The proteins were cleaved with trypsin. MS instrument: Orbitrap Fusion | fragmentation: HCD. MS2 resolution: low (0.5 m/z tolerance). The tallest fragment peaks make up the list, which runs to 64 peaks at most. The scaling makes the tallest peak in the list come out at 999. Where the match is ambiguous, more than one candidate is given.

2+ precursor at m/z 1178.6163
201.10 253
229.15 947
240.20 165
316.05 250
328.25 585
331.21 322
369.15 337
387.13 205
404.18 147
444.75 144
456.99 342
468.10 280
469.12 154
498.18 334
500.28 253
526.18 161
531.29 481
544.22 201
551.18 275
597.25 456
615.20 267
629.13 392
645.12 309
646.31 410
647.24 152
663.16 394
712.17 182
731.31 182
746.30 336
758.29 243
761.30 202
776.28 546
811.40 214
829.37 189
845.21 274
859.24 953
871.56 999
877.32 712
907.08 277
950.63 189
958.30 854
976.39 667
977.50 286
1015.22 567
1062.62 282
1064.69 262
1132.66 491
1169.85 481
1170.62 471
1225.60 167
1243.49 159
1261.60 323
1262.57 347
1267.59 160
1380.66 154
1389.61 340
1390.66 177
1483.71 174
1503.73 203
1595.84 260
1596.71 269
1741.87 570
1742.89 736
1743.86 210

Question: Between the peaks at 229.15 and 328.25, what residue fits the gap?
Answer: The gap comes to 99.10. The residue that fits is valine (V), residue mass 99.07.

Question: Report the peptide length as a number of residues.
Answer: 23 residues.

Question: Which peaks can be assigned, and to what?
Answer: 331.21 -> y3; 531.29 -> y5; 646.31 -> y6; 761.30 -> y7; 976.39 -> y9; 1132.66 -> y11; 1261.60 -> y12; 1389.61 -> y13; 1741.87 -> y17; 871.56 -> y17^2+; 907.08 -> y18^2+; 950.63 -> y19^2+; 1015.22 -> y20^2+; 1064.69 -> y21^2+; 229.15 -> b2; 328.25 -> b3; 456.99 -> b4; 544.22 -> b5; 615.20 -> b6; 712.17 -> b7; 1380.66 -> b14; 1595.84 -> b16; 1243.49 -> y12-H2O; 526.18 -> b5-H2O; 597.25 -> b6-H2O; 201.10 -> a2; 1169.85 -> parent-H2O^2+; 647.24 -> y6 13C; 977.50 -> y9 13C; 1390.66 -> y13 13C; 1596.71 -> b16 13C; 1742.89 -> y17 13C

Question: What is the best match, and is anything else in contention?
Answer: DLVESAPAALKEGVSKDDAEALK [99%]